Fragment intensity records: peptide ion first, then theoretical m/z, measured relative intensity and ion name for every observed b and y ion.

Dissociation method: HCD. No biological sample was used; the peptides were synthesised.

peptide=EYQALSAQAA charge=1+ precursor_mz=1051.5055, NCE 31
mz=289.1506; abundance=11; label=y3
mz=293.1132; abundance=11; label=b2
mz=421.1718; abundance=76; label=b3
mz=492.2089; abundance=100; label=b4
mz=605.2930; abundance=33; label=b5
mz=692.3250; abundance=16; label=b6
mz=763.3621; abundance=9; label=b7
mz=962.4578; abundance=9; label=b9

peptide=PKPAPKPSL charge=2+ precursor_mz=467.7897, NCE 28
mz=226.1550; abundance=66; label=b2
mz=316.1867; abundance=9; label=y3
mz=355.2158; abundance=11; label=y7²⁺
mz=394.2449; abundance=9; label=b4
mz=419.2633; abundance=7; label=y8²⁺
mz=541.3344; abundance=23; label=y5
mz=612.3715; abundance=3; label=y6
mz=619.3926; abundance=1; label=b6
mz=709.4243; abundance=100; label=y7

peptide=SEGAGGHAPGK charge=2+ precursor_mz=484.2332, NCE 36
mz=147.1128; abundance=19; label=y1
mz=204.1343; abundance=29; label=y2
mz=217.0819; abundance=74; label=b2
mz=255.1452; abundance=3; label=y5²⁺
mz=274.1034; abundance=53; label=b3
mz=283.6559; abundance=2; label=y6²⁺
mz=301.1870; abundance=100; label=y3
mz=312.1666; abundance=15; label=y7²⁺
mz=345.1405; abundance=3; label=b4
mz=347.6852; abundance=8; label=y8²⁺
mz=372.2242; abundance=38; label=y4
mz=376.1959; abundance=17; label=y9²⁺
mz=509.2831; abundance=6; label=y5
mz=566.3045; abundance=7; label=y6
mz=596.2423; abundance=8; label=b7
mz=623.3260; abundance=34; label=y7
mz=667.2794; abundance=9; label=b8
mz=694.3631; abundance=9; label=y8
mz=751.3846; abundance=65; label=y9

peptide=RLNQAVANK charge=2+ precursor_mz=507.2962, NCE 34
mz=147.1128; abundance=75; label=y1
mz=261.1557; abundance=39; label=y2
mz=292.1692; abundance=28; label=b5²⁺
mz=332.1928; abundance=28; label=y3
mz=512.2939; abundance=28; label=b4
mz=583.3311; abundance=55; label=b5
mz=682.3995; abundance=100; label=b6
mz=753.4366; abundance=98; label=b7
mz=867.4796; abundance=50; label=b8

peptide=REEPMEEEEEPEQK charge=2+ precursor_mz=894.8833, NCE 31
mz=147.1128; abundance=11; label=y1
mz=275.1714; abundance=28; label=y2
mz=286.1510; abundance=5; label=b2
mz=404.2140; abundance=2; label=y3
mz=415.1936; abundance=22; label=b3
mz=501.2667; abundance=91; label=y4
mz=515.7109; abundance=4; label=b8²⁺
mz=580.2322; abundance=2; label=b9²⁺
mz=630.3093; abundance=8; label=y5
mz=643.2868; abundance=6; label=b5
mz=759.3519; abundance=5; label=y6
mz=772.3294; abundance=19; label=b6
mz=821.8305; abundance=2; label=b13²⁺
mz=888.3945; abundance=7; label=y7
mz=901.3720; abundance=17; label=b7
mz=1017.4371; abundance=2; label=y8
mz=1030.4146; abundance=19; label=b8
mz=1146.4797; abundance=2; label=y9
mz=1159.4572; abundance=31; label=b9
mz=1288.4998; abundance=100; label=b10
mz=1374.5730; abundance=5; label=y11
mz=1514.5951; abundance=22; label=b12
mz=1642.6537; abundance=5; label=b13